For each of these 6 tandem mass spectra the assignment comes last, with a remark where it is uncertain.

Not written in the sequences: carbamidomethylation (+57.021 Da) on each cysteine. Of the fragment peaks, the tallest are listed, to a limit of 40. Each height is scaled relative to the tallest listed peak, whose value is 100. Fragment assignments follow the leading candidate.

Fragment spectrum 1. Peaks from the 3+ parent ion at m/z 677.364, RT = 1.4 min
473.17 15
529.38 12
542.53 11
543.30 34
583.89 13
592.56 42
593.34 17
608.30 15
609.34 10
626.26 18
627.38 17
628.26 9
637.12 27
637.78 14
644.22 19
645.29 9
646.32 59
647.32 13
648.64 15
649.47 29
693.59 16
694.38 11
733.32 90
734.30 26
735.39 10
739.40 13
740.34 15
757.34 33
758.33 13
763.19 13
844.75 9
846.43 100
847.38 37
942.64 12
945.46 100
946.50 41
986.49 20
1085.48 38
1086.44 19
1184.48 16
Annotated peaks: 646.32 (y6+), 733.32 (y7+ +S), 846.43 (y8+ +L), 945.46 (y9+ +V), 473.17 (y9++), 637.78 (y13++), 844.75 (y17++), 644.22 (b6+), 757.34 (b7+ +I), 986.49 (b10+ +GN[Deamidated]G), 1085.48 (b11+ +V), 543.30 (b11++), 1184.48 (b12+ +V), 592.56 (b12++), 649.47 (b13++ +L), 626.26 (b6-H2O+), 739.40 (b7-H2O+), 740.34 (b7-NH3+), 583.89 (b12-H2O++), 942.64 (b19++ or y19-NH3++), 645.29 (b6+ M+1), 647.32 (y6+ M+1), 734.30 (y7+ M+1), 758.33 (b7+ M+1), 847.38 (y8+ M+1), 946.50 (y9+ M+1), 1086.44 (b11+ M+1)
Putative peptide: ENVTSIIGN[Deamidated]GVVLSPSALMK
Conf.: fair, 75%
Next best: EN[Deamidated]VTSIIGNGVVLSPSALMK, speculative, 5%

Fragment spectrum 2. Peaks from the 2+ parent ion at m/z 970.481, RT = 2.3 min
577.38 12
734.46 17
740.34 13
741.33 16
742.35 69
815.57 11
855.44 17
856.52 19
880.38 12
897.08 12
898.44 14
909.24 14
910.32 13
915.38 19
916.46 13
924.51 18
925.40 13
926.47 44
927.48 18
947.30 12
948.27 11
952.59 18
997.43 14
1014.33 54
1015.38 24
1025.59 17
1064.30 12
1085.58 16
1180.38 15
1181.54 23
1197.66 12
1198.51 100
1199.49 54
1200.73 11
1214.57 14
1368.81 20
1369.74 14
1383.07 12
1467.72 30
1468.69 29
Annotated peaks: 741.33 (y6+), 1014.33 (y9+ +SEG), 1085.58 (y10+ +A), 1199.49 (y11+ +N), 740.34 (b8+), 1198.51 (b13+), 897.08 (b18++), 997.43 (y9-NH3+), 734.46 (y14-H2O++), 1181.54 (y11-H2O+ or b13-NH3+), 1015.38 (y9+ M+1)
Putative peptide: AIPDGTGKNASEGSHLQEK at M+1
Conf.: fair, 80%

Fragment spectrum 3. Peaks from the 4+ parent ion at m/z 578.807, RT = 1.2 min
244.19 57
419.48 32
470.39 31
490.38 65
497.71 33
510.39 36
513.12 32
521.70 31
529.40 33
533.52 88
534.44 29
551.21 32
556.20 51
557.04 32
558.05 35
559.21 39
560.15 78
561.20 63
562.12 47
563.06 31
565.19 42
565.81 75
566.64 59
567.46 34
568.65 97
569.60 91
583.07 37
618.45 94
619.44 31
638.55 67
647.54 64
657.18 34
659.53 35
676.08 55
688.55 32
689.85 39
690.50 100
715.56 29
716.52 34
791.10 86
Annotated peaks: 244.19 (y2+ +PK), 490.38 (y4+ +FV), 618.45 (y5+ +Q), 659.53 (y12++), 470.39 (b5+), 533.52 (b11++), 583.07 (b12++ +V), 647.54 (b13++ +E), 791.10 (b16++ +N[Deamidated]GD), 619.44 (y5+ M+1)
Putative peptide: ADVLAKPAVEAVEN[Deamidated]GDIQFVPK at M+1
Conf.: fair, 80%

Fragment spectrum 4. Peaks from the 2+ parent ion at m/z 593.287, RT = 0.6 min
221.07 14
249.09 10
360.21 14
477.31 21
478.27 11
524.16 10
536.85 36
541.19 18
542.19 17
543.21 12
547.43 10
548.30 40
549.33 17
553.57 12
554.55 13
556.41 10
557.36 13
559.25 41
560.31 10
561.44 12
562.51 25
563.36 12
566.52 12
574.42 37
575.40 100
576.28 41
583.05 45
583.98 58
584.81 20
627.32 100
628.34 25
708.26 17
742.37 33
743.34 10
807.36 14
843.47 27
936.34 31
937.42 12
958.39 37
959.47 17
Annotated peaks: 360.21 (y3+ +NVK), 627.32 (y6+ +PGL), 742.37 (y7+ +D), 843.47 (y8+ +T), 958.39 (y9+ +D), 536.85 (y10++ +N), 559.25 (b5+), 541.19 (b5-H2O+), 583.98 (prec-H2O++), 560.31 (b5+ M+1), 628.34 (y6+ M+1), 743.34 (y7+ M+1), 959.47 (y9+ M+1)
Putative peptide: [Acetyl]-ANDTDPGLNVK
Conf.: tentative, 60%

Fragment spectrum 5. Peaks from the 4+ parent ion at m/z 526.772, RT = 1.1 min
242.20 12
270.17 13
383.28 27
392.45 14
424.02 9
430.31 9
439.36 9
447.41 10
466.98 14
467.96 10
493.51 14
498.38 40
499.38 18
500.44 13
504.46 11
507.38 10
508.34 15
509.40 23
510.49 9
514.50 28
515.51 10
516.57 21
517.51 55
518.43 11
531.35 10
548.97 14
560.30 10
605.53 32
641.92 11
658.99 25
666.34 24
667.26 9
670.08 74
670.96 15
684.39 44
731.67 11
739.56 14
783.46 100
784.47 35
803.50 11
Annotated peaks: 498.38 (y4+), 548.97 (y9++), 605.53 (y10++ +L), 670.08 (y11++ +E), 666.34 (b6+), 504.46 (b9++ +VEL), 739.56 (b13++), 803.50 (b14++ +Q), 270.17 (y2-H2O+), 383.28 (b7++ or y3-H2O+), 499.38 (y4+ M+1), 667.26 (b6+ M+1)
Putative peptide: HNANDNVELVHYAQPLLR at M+1
Conf.: firm, 98%
Formula: C92H143N29O28
Monoisotopic mass: 2102.0657 Da

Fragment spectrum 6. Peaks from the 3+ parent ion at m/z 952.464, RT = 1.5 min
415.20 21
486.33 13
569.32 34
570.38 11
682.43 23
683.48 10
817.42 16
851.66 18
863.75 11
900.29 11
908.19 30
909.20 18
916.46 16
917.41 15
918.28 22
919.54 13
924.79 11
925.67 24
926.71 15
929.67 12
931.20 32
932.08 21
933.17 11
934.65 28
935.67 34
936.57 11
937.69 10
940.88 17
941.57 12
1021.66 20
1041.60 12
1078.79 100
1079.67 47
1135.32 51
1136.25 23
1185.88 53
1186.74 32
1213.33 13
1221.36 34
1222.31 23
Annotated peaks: 817.42 (y7+), 916.46 (y8+ +V), 851.66 (y15++), 908.19 (y16++ +I), 1021.66 (y18++ +QV), 1078.79 (y19++ +N), 1135.32 (y20++ +I), 1185.88 (y21++ +T), 1221.36 (y22++ +A), 415.20 (b4+), 486.33 (b5+ +A), 1041.60 (b10+), 569.32 (b6-H2O+), 682.43 (b7-H2O+), 570.38 (b6-H2O+ M+1), 683.48 (b7-H2O+ M+1)
Putative peptide: [Acetyl]-LGAMATINQVIDQETAQLVAEEM[Oxidation]GHK
Conf.: speculative, 30%
Next best: [Acetyl]-LGAMATINQVIDQETAQLVAEEMGH[Oxidation]K, speculative, 5%

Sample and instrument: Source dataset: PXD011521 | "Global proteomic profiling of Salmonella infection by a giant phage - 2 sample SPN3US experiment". The protease used was trypsin. Mass spectrometer: LTQ Orbitrap Velos. Expect fragment mass errors of up to 0.5 m/z.